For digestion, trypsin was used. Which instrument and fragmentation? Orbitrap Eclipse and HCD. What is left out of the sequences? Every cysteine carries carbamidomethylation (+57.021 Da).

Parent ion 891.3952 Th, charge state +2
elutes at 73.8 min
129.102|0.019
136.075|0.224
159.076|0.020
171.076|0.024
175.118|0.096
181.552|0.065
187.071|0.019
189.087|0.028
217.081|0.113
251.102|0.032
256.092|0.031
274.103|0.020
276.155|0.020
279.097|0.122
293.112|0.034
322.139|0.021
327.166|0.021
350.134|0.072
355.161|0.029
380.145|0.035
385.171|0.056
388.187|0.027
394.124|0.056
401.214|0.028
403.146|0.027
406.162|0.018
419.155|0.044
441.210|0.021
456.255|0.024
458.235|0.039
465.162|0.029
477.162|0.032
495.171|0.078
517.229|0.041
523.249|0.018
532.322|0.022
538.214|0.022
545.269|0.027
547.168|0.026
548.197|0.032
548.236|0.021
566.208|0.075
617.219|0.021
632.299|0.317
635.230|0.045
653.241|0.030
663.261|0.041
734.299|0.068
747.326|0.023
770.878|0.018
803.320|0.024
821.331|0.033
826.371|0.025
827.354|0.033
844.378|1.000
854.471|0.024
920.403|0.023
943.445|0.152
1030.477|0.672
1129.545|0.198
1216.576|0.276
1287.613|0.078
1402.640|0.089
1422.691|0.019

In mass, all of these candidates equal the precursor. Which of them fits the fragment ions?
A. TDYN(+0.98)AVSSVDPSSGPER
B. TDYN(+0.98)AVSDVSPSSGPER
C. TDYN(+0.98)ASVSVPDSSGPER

C; TDYN(+0.98)ASVSVPDSSGPER. Matched b and y ions: 15 for A, 13 for B and 18 for C.

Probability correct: 99%
Fragment assignments: 175.12 = y1 +R, 401.21 = y3 +PE, 458.24 = y4 +G, 545.27 = y5 +S, 632.30 = y6 +S, 747.33 = y7 +D, 844.38 = y8 +P, 943.45 = y9 +V, 1030.48 = y10 +S, 1129.55 = y11 +V, 1216.58 = y12 +S, 1287.61 = y13 +A, 1402.64 = y14 +N(+0.98), 217.08 = b2 +TD, 380.15 = b3 +Y, 495.17 = b4 +N(+0.98), 566.21 = b5 +A, 653.24 = b6 +S, 441.21 = y4-17, 826.37 = y8-18, 827.35 = y8-17, 477.16 = b4-18, 548.20 = b5-18, 635.23 = b6-18, 734.30 = b7-18, 821.33 = b8-18, 920.40 = b9-18, 189.09 = a2, 538.21 = a5, 159.08 = int. AS, 187.07 = int. N(+0.98)A, 251.10 = int. DY-28, 256.09 = int. N(+0.98)AS-18, 274.10 = int. N(+0.98)AS, 279.10 = int. DY, 350.13 = int. YN(+0.98)A, 394.12 = int. DYN(+0.98), 465.16 = int. DYN(+0.98)A, 136.08 = Imm-Y